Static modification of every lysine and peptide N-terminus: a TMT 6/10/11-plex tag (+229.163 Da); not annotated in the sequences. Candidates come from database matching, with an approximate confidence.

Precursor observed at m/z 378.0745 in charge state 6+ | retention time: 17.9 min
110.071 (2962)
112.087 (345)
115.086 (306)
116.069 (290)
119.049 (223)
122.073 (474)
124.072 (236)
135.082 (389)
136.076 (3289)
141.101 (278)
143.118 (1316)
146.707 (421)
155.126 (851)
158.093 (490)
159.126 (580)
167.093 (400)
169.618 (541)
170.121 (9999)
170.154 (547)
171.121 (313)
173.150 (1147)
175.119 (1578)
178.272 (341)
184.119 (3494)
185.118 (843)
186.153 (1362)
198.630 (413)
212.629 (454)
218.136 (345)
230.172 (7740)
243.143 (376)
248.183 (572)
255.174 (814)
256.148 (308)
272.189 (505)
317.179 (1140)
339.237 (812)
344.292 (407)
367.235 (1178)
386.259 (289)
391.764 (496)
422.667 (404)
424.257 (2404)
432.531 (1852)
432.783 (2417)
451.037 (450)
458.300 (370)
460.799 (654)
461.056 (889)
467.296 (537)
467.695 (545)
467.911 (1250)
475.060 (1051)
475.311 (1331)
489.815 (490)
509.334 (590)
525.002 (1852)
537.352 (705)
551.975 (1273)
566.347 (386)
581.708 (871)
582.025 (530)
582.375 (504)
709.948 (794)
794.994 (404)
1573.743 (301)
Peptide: HGLYEKKKTSR - 85%; else none of these - 15%
PTMs: only the fixed ones
Precursor error: +2.2 ppm
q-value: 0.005
Fragment assignments:
175.12: y1
367.24: b1
184.12: b1²⁺
424.26: b2
212.63: b2²⁺
158.09: y1-NH3
339.24: a1
509.33: a3
110.07: H immonium
112.09: R-NH3 immonium
136.08: Y immonium
230.17: whole tag

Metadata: Species listed for the study: Homo sapiens and Rattus norvegicus. Protease for the digest: Arg-C. Spectra were acquired by HCD fragmentation; the instrument was Orbitrap Fusion Lumos.